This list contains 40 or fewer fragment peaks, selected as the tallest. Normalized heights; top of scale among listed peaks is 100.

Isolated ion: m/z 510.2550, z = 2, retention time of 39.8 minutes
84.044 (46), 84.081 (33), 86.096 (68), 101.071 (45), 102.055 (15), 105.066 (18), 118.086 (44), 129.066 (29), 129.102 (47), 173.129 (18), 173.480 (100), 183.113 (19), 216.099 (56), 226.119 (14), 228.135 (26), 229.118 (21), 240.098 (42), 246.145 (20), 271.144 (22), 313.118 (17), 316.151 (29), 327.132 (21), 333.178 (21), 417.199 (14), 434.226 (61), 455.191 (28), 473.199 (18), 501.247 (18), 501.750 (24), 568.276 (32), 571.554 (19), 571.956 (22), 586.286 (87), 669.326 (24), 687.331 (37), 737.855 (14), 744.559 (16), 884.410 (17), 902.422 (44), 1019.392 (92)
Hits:
- EQSQITSQV (prob. 0.99)
Monoisotopic mass: 1018.4931 Da | Precursor error: +2.3 ppm | Source protein: AP-2 complex subunit mu (AP2M1, Q96CW1) | Location: 147-155 | Neutral mass: 1018.495 Da
Peaks accounted for: 84.044: E-H2O immonium | 86.096: L/I immonium | 101.071: Q immonium | 102.055: a1 | 118.086: y1 | 216.099: int QS | 228.135: y2-H2O | 229.118: y2-NH3 | 240.098: b2-H2O | 246.145: y2 | 316.151: y3-NH3 | 327.132: b3-H2O | 333.178: y3 | 417.199: y4-NH3 | 434.226: y4 | 455.191: b4-H2O | 473.199: b4 | 501.247: precursor-H2O++ | 568.276: b5-H2O | 586.286: b5 | 669.326: b6-H2O | 687.331: b6 | 884.410: b8-H2O | 902.422: b8

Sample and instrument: Species sampled: Homo sapiens. Experimental condition: run type: fraction series; strain: SK-N-MC expressing HLA-A*02:01; material: cells; health: Ewing sarcoma; treatment: untreated; extract: HLA class I peptides (bb7.2 immunoprecipitation); fraction: 10. Enzyme field: none; sample not digested. For these measurements the instrument was Orbitrap Fusion.